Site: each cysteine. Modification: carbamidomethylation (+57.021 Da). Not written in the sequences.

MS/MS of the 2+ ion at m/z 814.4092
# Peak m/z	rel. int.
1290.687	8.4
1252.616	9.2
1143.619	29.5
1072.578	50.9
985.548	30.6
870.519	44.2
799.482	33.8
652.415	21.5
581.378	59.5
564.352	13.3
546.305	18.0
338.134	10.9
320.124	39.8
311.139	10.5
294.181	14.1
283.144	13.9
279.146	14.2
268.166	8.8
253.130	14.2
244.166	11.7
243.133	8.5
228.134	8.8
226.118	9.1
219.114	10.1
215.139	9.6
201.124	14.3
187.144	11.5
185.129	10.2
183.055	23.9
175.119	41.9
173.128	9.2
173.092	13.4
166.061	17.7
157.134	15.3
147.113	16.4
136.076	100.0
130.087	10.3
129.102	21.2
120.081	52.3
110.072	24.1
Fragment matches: y1 +R at 175.12 | y5 at 581.38 | y6 +A at 652.42 | y7 +F at 799.48 | y8 +A at 870.52 | y9 +N(deam) at 985.55 | y10 +S at 1072.58 | y11 +A at 1143.62 | y12 +F at 1290.69 | b3 +SSY at 338.13 | y5-NH3 at 564.35 | b3-H2O at 320.12 | internal FA at 219.11 | internal YF-CO at 283.14 | internal PPV at 294.18 | internal YF at 311.14 | imm. F at 120.08 | imm. Y at 136.08
Sequence: SSYFASN(deam)AFAPPVLR
Confidence: firm, 99%
Modifications: deamidation on N7
Elemental formula: C76H110N18O22
Mass error: -0.2 ppm
Bond coverage: 9 of 14
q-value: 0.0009
Protein: E3 SUMO-protein ligase RanBP2 (LOC118263103, A0A9R0EG43)
Position in protein: 411-425
Residues the ladder does not order: S1-Y3, P11-L14

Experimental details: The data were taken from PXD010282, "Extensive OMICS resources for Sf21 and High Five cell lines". Organisms in this study: Spodoptera frugiperda and Trichoplusia ni. Sample details: strain: Sf21; material: cells; extract: tryptic peptides, high pH reversed-phase prefractionated; method: MaxQuant Andromeda peak list, HCD FTMS. The sample was digested using trypsin. Fragments with a clear isotope pattern were recalculated as singly charged ions.